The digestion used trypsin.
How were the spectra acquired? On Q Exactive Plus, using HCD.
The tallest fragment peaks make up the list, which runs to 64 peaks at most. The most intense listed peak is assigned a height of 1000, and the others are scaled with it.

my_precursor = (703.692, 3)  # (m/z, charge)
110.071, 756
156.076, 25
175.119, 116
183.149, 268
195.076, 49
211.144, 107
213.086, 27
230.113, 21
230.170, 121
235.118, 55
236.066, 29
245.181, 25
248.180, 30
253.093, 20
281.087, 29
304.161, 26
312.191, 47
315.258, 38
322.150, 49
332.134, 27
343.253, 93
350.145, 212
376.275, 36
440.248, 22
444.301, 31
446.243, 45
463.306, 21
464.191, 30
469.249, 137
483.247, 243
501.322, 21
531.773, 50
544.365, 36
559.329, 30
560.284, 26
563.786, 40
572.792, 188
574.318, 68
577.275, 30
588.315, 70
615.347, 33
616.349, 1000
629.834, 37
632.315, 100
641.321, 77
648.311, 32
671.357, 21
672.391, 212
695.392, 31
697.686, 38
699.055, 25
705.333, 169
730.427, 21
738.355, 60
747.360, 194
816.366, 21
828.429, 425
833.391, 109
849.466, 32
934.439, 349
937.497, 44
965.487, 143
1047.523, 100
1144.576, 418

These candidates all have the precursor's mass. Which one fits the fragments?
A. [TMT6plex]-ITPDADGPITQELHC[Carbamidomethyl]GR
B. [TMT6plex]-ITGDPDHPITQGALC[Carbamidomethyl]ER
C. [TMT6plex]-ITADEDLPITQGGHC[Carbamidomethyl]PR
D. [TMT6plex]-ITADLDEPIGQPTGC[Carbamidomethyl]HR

Option B. Matches among the b and y ions: 4 for A, 22 for B, 4 for C and 4 for D.

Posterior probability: 0.99
Fragment annotation:
  110.071 Imm-H
  175.119 y1+
  183.149 int(PI-CO)
  211.144 int(PI)
  213.086 int(DP)
  230.113 int(TQ)
  230.170 whole tag
  235.118 int(HP)
  253.093 int(DH)
  304.161 y2+
  312.191 int(PIT)
  315.258 a1+
  343.253 b1+
  350.145 int(PDH)
  440.248 int(PITQ)
  444.301 b2+
  464.191 y3+
  483.247 b7++
  501.322 b3+
  531.773 b8++
  560.284 int(PDHPI)
  563.786 y10-H2O++
  572.792 y10++
  577.275 y4+
  588.315 b9++
  616.349 b4+
  629.834 b10-H2O++
  632.315 y11-H2O++
  641.321 y11++
  648.311 y5+
  695.392 b5-H2O+
  697.686 precursor-H2O+++
  705.333 y6+
  738.355 y13-H2O++
  747.360 y13++
  816.366 y7-NH3+
  828.429 b6+
  833.391 y7+
  934.439 y8+
  937.497 a7+
  965.487 b7+
  1047.523 y9+
  1144.576 y10+